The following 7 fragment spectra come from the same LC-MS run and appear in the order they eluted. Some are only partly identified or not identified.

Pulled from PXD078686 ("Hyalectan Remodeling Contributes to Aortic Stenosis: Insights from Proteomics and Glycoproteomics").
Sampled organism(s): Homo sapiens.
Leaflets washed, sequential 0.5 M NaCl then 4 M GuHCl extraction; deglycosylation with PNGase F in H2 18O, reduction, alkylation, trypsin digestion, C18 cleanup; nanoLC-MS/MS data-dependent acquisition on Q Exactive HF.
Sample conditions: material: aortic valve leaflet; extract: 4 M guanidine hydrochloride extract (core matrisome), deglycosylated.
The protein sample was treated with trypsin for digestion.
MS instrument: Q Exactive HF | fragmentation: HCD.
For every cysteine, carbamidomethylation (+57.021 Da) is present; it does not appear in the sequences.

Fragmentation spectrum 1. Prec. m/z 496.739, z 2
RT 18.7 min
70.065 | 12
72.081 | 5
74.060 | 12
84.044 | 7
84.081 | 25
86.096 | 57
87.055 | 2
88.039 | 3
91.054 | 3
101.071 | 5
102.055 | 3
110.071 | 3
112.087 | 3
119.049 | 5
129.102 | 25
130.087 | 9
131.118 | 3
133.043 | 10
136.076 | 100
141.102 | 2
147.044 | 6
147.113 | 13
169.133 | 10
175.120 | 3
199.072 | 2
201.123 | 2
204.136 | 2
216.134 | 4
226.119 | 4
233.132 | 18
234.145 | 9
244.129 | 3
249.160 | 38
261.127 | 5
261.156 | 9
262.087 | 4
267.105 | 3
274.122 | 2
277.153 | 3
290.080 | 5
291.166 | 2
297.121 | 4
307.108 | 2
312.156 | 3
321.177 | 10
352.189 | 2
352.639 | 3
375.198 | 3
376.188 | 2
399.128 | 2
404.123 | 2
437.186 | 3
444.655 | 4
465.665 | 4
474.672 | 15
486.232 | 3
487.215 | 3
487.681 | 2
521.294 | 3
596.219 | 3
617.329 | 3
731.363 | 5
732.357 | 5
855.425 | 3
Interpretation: M[+15.9949]LDLQN[+0.9840]NK (0.60); else M[+15.9949]LDLQ[+0.9840]NNK (0.15)
The peaks do not settle the modification site.
Fragment assignments for the leading candidate: 147.113 y1; 261.156 y2; 376.188 y3; 617.329 y5; 732.357 y6; 261.127 b2; 129.102 y1-H2O; 130.087 y1-NH3; 244.129 y2-NH3; 486.232 y4-H2O; 487.215 y4-NH3; 312.156 b3-CH4SO; 233.132 a2; 84.044 immonium Q-NH3; 84.081 immonium K-NH3; 86.096 immonium L/I; 87.055 immonium N; 88.039 immonium D; 101.071 immonium Q

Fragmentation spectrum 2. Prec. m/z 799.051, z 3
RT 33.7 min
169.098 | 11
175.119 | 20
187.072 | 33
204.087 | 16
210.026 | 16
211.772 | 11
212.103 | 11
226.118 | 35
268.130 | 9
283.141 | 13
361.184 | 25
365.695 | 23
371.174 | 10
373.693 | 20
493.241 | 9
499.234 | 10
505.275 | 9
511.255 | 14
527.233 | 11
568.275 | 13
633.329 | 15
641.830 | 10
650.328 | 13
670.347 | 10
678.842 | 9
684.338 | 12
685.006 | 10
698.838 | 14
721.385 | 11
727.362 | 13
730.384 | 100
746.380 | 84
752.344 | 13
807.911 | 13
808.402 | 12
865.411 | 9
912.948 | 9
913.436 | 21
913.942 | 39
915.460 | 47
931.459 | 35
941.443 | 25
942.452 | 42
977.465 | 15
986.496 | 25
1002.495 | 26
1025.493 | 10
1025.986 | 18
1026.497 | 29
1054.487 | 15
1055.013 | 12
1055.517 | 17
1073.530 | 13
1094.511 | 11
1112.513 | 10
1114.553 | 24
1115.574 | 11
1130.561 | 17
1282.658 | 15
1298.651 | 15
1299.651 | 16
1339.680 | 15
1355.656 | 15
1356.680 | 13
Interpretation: NAQRHLSSWAMRNTNNHNSR selected as M+1 (0.15); else LGERGHEEGFLNNSGEFLFNK selected as M+1 (0.10)
More than one sequence is compatible with the scan.
Fragment assignments for the leading candidate: 175.119 y1; 371.174 y6 2+; 1112.513 y9; 941.443 b16 2+; 1094.511 y9-H2O

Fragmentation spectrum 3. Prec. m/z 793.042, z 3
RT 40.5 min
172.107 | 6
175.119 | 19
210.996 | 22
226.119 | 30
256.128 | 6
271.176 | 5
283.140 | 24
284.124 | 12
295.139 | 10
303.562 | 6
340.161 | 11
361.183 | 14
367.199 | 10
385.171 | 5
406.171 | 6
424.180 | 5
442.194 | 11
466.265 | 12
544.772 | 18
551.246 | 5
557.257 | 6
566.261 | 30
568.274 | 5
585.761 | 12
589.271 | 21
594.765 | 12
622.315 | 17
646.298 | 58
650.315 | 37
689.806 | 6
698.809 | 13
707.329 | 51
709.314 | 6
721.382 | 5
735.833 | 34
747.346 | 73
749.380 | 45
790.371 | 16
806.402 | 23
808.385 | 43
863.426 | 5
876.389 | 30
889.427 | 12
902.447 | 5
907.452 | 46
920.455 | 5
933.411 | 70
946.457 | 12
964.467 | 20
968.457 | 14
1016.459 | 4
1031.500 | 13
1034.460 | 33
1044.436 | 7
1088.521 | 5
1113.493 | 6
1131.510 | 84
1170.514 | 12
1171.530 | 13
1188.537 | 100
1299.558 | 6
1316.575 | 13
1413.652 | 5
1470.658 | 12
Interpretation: TGP[+15.9949]P[+15.9949]GPP[+15.9949]GVVGPQGPTGETGPMGER (0.65)
Fragment assignments: 175.119 y1; 361.183 y3; 589.271 y5; 295.139 y5 2+; 646.298 y6; 747.346 y7; 876.389 y8; 933.411 y9; 1034.460 y10; 1131.510 y11; 566.261 y11 2+; 1188.537 y12; 594.765 y12 2+; 1316.575 y13; 1413.652 y14; 707.329 y14 2+; 1470.658 y15; 735.833 y15 2+; 863.426 y18 2+; 968.457 y20 2+; 385.171 b4; 442.194 b5; 709.314 b8; 808.385 b9; 907.452 b10; 964.467 b11; 1016.459 y10-H2O; 1113.493 y11-H2O; 557.257 y11-H2O 2+; 1170.514 y12-H2O; 585.761 y12-H2O 2+; 1299.558 y13-NH3; 698.809 y14-NH3 2+; 424.180 b5-H2O; 790.371 b9-H2O; 889.427 b10-H2O; 946.457 b11-H2O; 226.119 internal PQ; 256.128 internal GPT; 283.140 internal GPQ; 284.124 internal GP[+15.9949]P[+15.9949]; 340.161 internal GPQG; 367.199 internal PP[+15.9949]GV; 466.265 internal PP[+15.9949]GVV; 551.246 internal P[+15.9949]P[+15.9949]GPP[+15.9949]G

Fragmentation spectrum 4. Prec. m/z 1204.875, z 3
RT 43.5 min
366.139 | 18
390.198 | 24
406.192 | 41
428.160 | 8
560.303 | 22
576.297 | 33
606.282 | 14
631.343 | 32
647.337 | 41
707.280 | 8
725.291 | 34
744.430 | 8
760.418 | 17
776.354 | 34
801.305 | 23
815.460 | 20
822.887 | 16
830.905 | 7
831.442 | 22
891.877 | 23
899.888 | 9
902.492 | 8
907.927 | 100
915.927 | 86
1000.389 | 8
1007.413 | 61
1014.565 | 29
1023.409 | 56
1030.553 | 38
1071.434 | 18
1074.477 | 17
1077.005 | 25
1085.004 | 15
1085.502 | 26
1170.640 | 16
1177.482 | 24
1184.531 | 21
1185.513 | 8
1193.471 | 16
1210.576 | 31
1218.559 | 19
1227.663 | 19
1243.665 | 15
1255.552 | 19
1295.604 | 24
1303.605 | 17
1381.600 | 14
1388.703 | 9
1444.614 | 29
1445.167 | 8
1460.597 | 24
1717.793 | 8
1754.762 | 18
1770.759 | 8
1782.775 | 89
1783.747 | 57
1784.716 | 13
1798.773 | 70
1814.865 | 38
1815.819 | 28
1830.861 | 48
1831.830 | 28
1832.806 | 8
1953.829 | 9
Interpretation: GSEGSP[+15.9949]GHPGQP[+15.9949]GPP[+15.9949]GPP[+15.9949]GAP[+15.9949]GP[+15.9949]CCGGVGAAAIAGIGGEK (0.15); else GSEGSP[+15.9949]GHPGQP[+15.9949]GP[+15.9949]P[+15.9949]GPP[+15.9949]GAP[+15.9949]GPCCGGVGAAAIAGIGGEK (0.10); else GSEGSP[+15.9949]GHP[+15.9949]GQP[+15.9949]GPP[+15.9949]GPPGAP[+15.9949]GP[+15.9949]CCGGVGAAAIAGIGGEK (0.05)
The peaks do not settle the modification site.
Fragment assignments for the leading candidate: 390.198 y4; 560.303 y6; 631.343 y7; 744.430 y8; 815.460 y9; 1014.565 y12; 1170.640 y14; 1227.663 y15; 830.905 y18 2+; 1717.793 y19; 1830.861 y20; 915.927 y20 2+; 1085.004 y24 2+; 1218.559 y27 2+; 1303.605 y29 2+; 725.291 b8; 1007.413 b11; 1177.482 b13; 1444.614 b16; 1782.775 b20; 891.877 b20 2+; 1193.471 b25 2+; 707.280 b8-H2O; 1754.762 a20; 1085.502 y24 2+ iso1

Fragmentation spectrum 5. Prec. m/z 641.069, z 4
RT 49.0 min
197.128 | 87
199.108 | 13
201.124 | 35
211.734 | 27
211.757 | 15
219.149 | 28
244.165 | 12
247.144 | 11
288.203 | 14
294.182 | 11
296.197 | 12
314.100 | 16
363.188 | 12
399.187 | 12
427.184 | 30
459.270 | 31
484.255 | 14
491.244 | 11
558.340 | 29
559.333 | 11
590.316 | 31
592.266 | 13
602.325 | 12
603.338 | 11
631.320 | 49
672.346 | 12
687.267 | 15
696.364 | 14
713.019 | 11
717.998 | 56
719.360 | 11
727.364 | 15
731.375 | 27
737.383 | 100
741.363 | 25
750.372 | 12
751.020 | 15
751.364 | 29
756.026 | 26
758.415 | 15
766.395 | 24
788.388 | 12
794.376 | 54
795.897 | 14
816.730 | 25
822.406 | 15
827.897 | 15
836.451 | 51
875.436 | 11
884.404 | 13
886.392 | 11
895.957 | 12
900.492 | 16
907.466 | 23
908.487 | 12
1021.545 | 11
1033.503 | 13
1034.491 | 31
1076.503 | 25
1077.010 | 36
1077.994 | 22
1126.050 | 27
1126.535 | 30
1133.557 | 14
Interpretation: TRPEFYLNSYM[+15.9949]N[+0.9840]KQDVVNAVR (0.65); else TRPEFYLN[+0.9840]SYM[+15.9949]NKQDVVNAVR (0.10)
The peaks do not settle the modification site.
Fragment assignments for the leading candidate: 459.270 y4; 558.340 y5; 900.492 y8; 727.364 y12 2+; 827.897 y14 2+; 484.255 b4; 631.320 b5; 794.376 b6; 907.466 b7; 795.897 y14-CH4SO 2+; 875.436 y15-H2O 2+; 886.392 b14-H2O 2+; 766.395 a6

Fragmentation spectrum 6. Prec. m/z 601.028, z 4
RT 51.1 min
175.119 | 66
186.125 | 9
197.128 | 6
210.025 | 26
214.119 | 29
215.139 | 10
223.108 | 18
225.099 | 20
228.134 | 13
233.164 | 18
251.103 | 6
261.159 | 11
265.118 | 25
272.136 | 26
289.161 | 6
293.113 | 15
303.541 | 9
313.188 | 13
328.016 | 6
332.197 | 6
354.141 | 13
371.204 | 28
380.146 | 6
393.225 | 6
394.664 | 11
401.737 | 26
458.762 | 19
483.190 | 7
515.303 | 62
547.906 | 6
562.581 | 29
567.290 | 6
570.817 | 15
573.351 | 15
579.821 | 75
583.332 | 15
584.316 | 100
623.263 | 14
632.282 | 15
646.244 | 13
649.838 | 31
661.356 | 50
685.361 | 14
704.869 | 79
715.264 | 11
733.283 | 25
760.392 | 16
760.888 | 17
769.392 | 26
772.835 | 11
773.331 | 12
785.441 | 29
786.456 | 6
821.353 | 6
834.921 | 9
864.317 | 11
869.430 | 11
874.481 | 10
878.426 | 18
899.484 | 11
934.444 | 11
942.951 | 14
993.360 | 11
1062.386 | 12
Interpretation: YESHESMESYELNPFINRR (0.99)
Fragment assignments: 175.119 y1; 401.737 y6 2+; 458.762 y7 2+; 515.303 y8 2+; 579.821 y9 2+; 661.356 y10 2+; 704.869 y11 2+; 769.392 y12 2+; 834.921 y13 2+; 878.426 y14 2+; 942.951 y15 2+; 293.113 b2; 380.146 b3; 646.244 b5; 733.283 b6; 864.317 b7; 993.360 b8; 785.441 y6-NH3; 393.225 y6-NH3 2+; 899.484 y7-NH3; 570.817 y9-H2O 2+; 760.392 y12-H2O 2+; 760.888 y12-NH3 2+; 869.430 y14-H2O 2+; 934.444 y15-NH3 2+; 715.264 b6-H2O; 1062.386 b9-H2O; 265.118 a2; 223.108 internal SY-CO; 225.099 internal SH; 228.134 internal LN; 233.164 internal FI-CO; 251.103 internal SY; 261.159 internal FI; 354.141 internal ESH

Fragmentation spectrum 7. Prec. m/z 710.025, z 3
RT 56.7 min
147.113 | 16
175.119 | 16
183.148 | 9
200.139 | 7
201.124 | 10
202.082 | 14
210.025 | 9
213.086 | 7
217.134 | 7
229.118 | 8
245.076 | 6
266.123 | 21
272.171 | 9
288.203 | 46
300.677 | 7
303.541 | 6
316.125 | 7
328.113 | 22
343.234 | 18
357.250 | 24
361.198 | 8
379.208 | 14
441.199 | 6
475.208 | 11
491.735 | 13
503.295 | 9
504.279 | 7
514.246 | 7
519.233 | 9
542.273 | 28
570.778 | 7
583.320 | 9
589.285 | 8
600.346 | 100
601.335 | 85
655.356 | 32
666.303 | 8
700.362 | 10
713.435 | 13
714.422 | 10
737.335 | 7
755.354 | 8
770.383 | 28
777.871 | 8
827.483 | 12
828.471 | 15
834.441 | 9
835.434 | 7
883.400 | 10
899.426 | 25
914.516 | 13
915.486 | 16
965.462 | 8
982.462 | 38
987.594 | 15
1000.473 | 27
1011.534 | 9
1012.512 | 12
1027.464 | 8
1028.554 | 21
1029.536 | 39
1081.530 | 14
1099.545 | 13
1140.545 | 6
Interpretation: HQLYIDETVNSN[+0.9840]IPTNLR (0.75); else HQLYIDETVNSNIPTN[+0.9840]LR (0.15); else HQLYIDETVN[+0.9840]SNIPTNLR (0.05)
The peaks do not settle the modification site.
Fragment assignments for the leading candidate: 175.119 y1; 288.203 y2; 503.295 y4; 600.346 y5; 300.677 y5 2+; 713.435 y6; 915.486 y8; 1029.536 y9; 266.123 b2; 379.208 b3; 542.273 b4; 655.356 b5; 770.383 b6; 899.426 b7; 1000.473 b8; 1099.545 b9; 583.320 y5-NH3; 1012.512 y9-NH3; 361.198 b3-H2O; 982.462 b8-H2O; 491.735 b8-H2O 2+; 1081.530 b9-H2O; 201.124 internal TV; 202.082 internal NS; 229.118 internal ID; 245.076 internal DE